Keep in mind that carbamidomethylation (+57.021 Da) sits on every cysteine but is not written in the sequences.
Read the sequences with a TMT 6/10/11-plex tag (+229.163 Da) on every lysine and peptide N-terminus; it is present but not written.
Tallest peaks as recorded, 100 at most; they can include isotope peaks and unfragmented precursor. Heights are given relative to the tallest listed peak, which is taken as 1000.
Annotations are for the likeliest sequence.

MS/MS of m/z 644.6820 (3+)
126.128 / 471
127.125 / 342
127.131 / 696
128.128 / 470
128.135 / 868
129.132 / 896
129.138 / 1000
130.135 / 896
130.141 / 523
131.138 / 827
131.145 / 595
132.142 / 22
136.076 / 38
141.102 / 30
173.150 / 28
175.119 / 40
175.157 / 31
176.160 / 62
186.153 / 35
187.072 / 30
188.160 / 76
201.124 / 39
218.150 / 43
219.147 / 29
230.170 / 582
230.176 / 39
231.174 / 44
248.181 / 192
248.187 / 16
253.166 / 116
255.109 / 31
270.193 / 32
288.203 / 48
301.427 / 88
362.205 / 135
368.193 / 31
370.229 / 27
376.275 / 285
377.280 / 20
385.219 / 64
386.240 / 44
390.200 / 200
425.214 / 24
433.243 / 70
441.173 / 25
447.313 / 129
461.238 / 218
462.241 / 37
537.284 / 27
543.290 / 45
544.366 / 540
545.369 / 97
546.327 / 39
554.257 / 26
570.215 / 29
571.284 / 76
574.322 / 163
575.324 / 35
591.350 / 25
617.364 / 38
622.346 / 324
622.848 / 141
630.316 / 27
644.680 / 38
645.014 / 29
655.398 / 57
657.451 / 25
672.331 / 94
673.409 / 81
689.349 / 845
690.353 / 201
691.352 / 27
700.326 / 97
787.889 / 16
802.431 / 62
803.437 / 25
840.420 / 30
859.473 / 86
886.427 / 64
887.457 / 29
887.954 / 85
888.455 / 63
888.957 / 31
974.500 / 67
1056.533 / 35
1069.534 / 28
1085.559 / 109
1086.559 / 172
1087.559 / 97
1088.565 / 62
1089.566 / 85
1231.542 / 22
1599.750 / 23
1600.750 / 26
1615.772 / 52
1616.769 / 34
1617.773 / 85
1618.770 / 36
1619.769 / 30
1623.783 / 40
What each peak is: 376.275: y1 +K; 447.313: y2 +A; 544.366: y3 +P; 673.409: y4 +E; 859.473: y6 +GE; 974.500: y7 +D; 622.346: y9^2+ +LR; 390.200: b1 +C; 461.238: b2 +A; 574.322: b3 +L; 689.349: b4 +D; 802.431: b5 +L; 537.284: b7^2+ +RD; 630.316: b9^2+ +GE; 655.398: y4-18; 1056.533: b7-17; 362.205: a1; 433.243: a2; 546.327: a3; 644.680: parent^3+; 187.072: internal GE; 270.193: internal LR; 385.219: internal DLR; 230.170: whole tag; 126.128: reporter; 127.125: reporter; 127.131: reporter; 128.128: reporter; 128.135: reporter; 129.132: reporter; 129.138: reporter; 130.135: reporter; 130.141: reporter; 131.138: reporter; 131.145: reporter; 132.142: reporter isotope; 231.174: whole tag isotope; 377.280: y1 isotope; 462.241: b2 isotope; 545.369: y3 isotope; 575.324: b3 isotope; 622.848: y9^2+ isotope; 645.014: parent^3+ isotope; 690.353: b4 isotope; 691.352: b4 2nd isotope; 803.437: b5 isotope
Peptide matches:
- CALDLRDGEEPAK: confident
Chemical formula: C76[13C]8H140N20[15N]2O27S; Theoretical neutral mass: 1931.0188 Da; Error: +2.8 ppm; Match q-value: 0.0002; From protein: Arylsulfatase B (Arsb, P50429); Species: Mus musculus; Precursor neutral mass: 1931.024 Da

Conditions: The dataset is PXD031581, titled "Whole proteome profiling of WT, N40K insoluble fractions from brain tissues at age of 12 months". The origin of the sample is Mus musculus. Sample conditions: run type: fraction series; material: hippocampus; time: 12 months of age; extract: RIPA-insoluble fraction (8 M urea, 2% SDS); tmt mix: wild type and N40K transgenic; fraction: 33. The peptides come from proteins digested with trypsin. Instrument = Q Exactive HF; fragmentation = HCD.